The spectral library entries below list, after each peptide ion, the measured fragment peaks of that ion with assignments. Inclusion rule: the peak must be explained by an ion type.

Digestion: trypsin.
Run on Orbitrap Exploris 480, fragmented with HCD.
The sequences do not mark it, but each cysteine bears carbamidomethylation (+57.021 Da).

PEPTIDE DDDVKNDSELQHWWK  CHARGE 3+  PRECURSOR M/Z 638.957
110.071 67 imm H
129.102 100 y1-H2O
130.086 33 y1-NH3
147.112 39 y1
159.091 33 imm W
203.066 27 a2
230.077 8 int. ND
231.061 41 b2
266.125 6 int. QH
296.151 9 int. HW-CO
324.145 20 int. HW
328.078 8 b3-H2O
328.669 13 y4²⁺
333.191 34 y2
345.170 5 int. WW-CO
346.088 72 b3
358.171 5 int. KND
373.166 7 int. WW
379.208 6 int. LQH
384.185 11 y5-NH3²⁺
417.161 9 a4
445.156 9 b4
449.240 9 y6²⁺
452.203 8 int. QHW
510.223 6 int. HWW
519.270 33 y3
523.932 6 y12³⁺
557.277 5 y8²⁺
565.288 6 int. LQHW
600.615 5 y14³⁺
600.950 7 y14³⁺ isotope
614.791 5 y9²⁺
633.288 9 precursor-NH3³⁺
656.330 36 y4
662.807 6 y10-H2O²⁺
663.307 7 y10-H2O²⁺ isotope
671.815 15 y10²⁺
687.294 7 b6
690.294 5 b12-NH3²⁺
698.798 10 b12²⁺
727.350 8 y11-NH3²⁺
735.859 18 y11²⁺
736.360 28 y11²⁺ isotope
767.366 17 y5-NH3
784.389 19 y5
785.390 20 y12²⁺
791.841 5 b13²⁺
802.319 18 b7
842.906 5 y13²⁺
843.408 8 y13²⁺ isotope
871.343 7 b8-H2O
889.348 11 b8
897.473 18 y6
1000.390 5 b9-H2O
1001.375 6 b9-NH3
1018.396 16 b9
1026.515 6 y7
1131.481 6 b10
1259.542 9 b11
1342.626 11 y10
Conf.: secure, 99%

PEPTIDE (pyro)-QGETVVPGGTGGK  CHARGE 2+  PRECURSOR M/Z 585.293
129.102 22 y1-H2O
130.086 7 y1-NH3
141.066 3 a2
147.112 10 y1
169.061 4 b2
187.107 5 y2-NH3
212.103 3 int. PGG
261.156 6 y3
298.103 5 b3
362.202 2 y4
371.156 5 a4
381.140 44 b4-H2O
399.151 28 b4
419.225 3 y5
470.222 9 a5
476.244 9 y6
480.208 30 b5-H2O
498.220 8 b5
555.290 7 y7-H2O
573.299 100 y7
672.367 38 y8
771.436 6 y9
Conf.: secure, 99%

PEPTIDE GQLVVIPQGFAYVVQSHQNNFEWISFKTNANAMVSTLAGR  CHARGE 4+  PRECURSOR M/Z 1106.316
120.081 6 imm F
129.066 6 int. AG
169.060 18 b2-NH3
175.118 5 y1
185.165 14 int. LV-CO
186.087 85 b2
199.144 10 int. VV
213.159 18 int. LV
226.118 16 int. PQ
283.140 8 int. PQG
299.171 100 b3
303.177 5 y3
312.228 24 int. LVV
370.244 16 a4
381.212 7 b4-NH3
398.239 62 b4
425.311 5 int. LVVI
430.208 8 int. PQGF
469.312 18 a5
480.281 13 b5-NH3
497.307 53 b5
501.245 9 int. PQGFA
582.397 9 a6
593.364 7 b6-NH3
604.340 11 y6
610.391 24 b6
664.306 12 int. PQGFAY
703.408 7 y7
834.441 14 y8
905.485 6 y9
1019.530 9 y10
1090.571 7 y11
1204.605 14 y12
1300.138 6 y23²⁺
1300.643 11 y23²⁺ isotope
1305.655 27 y13
1368.673 6 y24²⁺
1369.172 14 y24²⁺ isotope
1412.188 8 y25²⁺
1412.686 19 y25²⁺ isotope
1433.759 8 y14
1476.214 11 y26²⁺
1525.744 14 y27²⁺
1526.248 33 y27²⁺ isotope
1575.275 7 y28²⁺
1575.783 18 y28²⁺ isotope
1580.815 6 y15
1656.812 7 y29²⁺
1657.316 17 y29²⁺ isotope
1667.853 13 y16
1668.853 15 y16 isotope
1692.343 6 y30²⁺
Conf.: secure, 99%

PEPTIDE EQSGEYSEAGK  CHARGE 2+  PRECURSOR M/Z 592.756
117.066 5 int. SG-CO
129.066 76 int. AG
129.102 31 y1-H2O
130.086 9 y1-NH3
136.075 22 imm Y
145.060 12 int. SG
147.112 19 y1
186.124 7 y2-H2O
187.071 18 int. GE
187.107 5 y2-NH3
199.071 4 int. SE-H2O
204.134 40 y2
217.083 5 int. SE
230.114 4 a2
240.098 67 b2-H2O
241.082 15 b2-NH3
256.093 6 int. SGE-H2O
258.108 18 b2
274.103 28 int. SGE
275.171 47 y3
288.118 4 int. SEA
293.113 5 int. EY
327.129 22 b3-H2O
345.141 5 b3
362.134 3 int. EYS-H2O
380.146 4 int. EYS
384.150 13 b4-H2O
385.134 5 b4-NH3
386.205 9 y4-H2O
404.213 12 y4
437.168 5 int. SGEY
455.205 3 y9-H2O²⁺
491.245 52 y5
513.193 7 b5-H2O
519.230 7 y10-H2O²⁺
636.300 5 y6-H2O
654.308 82 y6
765.342 5 y7-H2O
783.349 17 y7
822.364 5 y8-H2O
840.371 47 y8
909.398 10 y9-H2O
927.404 100 y9
1038.436 4 y10-NH3
Conf.: secure, 99%

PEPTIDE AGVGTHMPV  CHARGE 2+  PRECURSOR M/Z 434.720
110.071 22 imm H
129.066 31 b2
200.140 2 a3
214.119 2 int. GVG
215.139 65 y2
228.134 8 b3
278.124 10 int. GTH-H2O
296.135 100 int. GTH
346.178 14 y3
370.154 14 int. THM
370.693 4 y7²⁺
395.203 8 int. VGTH
427.175 84 int. GTHM
483.237 5 y4
495.265 5 a6
505.251 6 b6-H2O
523.261 9 b6
623.296 3 y6-H2O
626.308 5 a7
636.291 4 b7-H2O
641.307 31 y6
654.301 13 b7
740.376 5 y7
779.385 2 y8-H2O
797.396 13 y8
Conf.: secure, 99%